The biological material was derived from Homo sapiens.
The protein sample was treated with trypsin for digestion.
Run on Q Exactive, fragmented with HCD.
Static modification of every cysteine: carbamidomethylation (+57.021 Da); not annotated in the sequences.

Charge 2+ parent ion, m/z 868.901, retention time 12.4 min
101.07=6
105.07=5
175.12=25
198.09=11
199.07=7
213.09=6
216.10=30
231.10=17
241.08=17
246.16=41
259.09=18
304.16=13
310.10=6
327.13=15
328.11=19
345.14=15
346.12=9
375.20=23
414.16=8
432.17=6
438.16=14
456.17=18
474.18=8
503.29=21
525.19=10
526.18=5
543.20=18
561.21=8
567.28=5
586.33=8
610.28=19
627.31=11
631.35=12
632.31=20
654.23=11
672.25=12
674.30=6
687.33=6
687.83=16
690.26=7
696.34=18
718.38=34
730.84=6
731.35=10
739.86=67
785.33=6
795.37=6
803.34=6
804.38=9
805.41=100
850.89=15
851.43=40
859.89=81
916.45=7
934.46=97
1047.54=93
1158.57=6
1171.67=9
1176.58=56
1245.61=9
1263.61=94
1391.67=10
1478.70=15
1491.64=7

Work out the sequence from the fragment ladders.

The precursor's neutral mass is 1735.787 Da, given m/z 868.901 and charge 2+.

Stepping through the y ions from the C-terminus, beginning from water plus a proton (19.018):
y1 175.12: +156.10 = R
y2 246.16: +71.04 = A
y3 375.20: +129.04 = E
y4 503.29: +128.09 = K
y5 631.35: +128.06 = Q
y6 718.38: +87.03 = S
y7 805.41: +87.03 = S
y8 934.46: +129.05 = E
y9 1047.54: +113.08 = L/I
y10 1176.58: +129.04 = E
y11 1263.61: +87.03 = S
y12 1391.67: +128.06 = Q
y13 1478.70: +87.03 = S
Beyond the last y ion, up to the whole peptide (MH+): 258.09 = a gap consistent with E + E

b ions in order from the N-terminus, measured from a proton (1.007):
b2 259.09: +258.08 = a gap consistent with E + E
b3 346.12: +87.03 = S
b4 474.18: +128.06 = Q
b5 561.21: +87.03 = S
b6 690.26: +129.05 = E
b7 803.34: +113.08 = L/I
b 1491.64: +688.30 = an unresolved gap
From the last b ion up to MH+ less water: 227.14 = perhaps A + R, or K + V, or L/I + N, or Q + V (order unknown)

Putting the steps together: <258.08>SQSELESSQKEAR. This is not a full sequence. Each L may be isoleucine.

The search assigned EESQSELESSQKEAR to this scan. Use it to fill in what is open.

- EE: calculated 258.085, observed 258.08
Total: 1735.786 Da calculated, 1735.787 Da from the precursor.

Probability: 99%
Fragment ions: y7 805.41; y8 934.46; y11 1263.61; y9 1047.54; p-H2O²⁺ 859.89; y13²⁺ 739.86; y10 1176.58; y2 246.16; y6 718.38; SQ internal 216.10; y1 175.12; y3 375.20; y4 503.29; y11²⁺ 632.31; b3-H2O 328.11; y12²⁺ 696.34; b4-H2O 456.17; b5-H2O 543.20; b2 259.09; b2-H2O 241.08; a2 231.10; y12-NH3²⁺ 687.83; y13 1478.70; ESQ internal 345.14; ESQ-H2O internal 327.13; b6-H2O 672.25; y5 631.35; SQ-H2O internal 198.09; y12 1391.67; y13-NH3²⁺ 731.35; y14²⁺ 804.38; b3 346.12; y11-H2O 1245.61; b5 561.21; b4 474.18; b13 1491.64; b6 690.26; y8-H2O 916.45; ESQS internal 432.17; b7-H2O 785.33; y12-H2O²⁺ 687.33; b7 803.34; immonium Q 101.07; y10-H2O 1158.57; y14-H2O²⁺ 795.37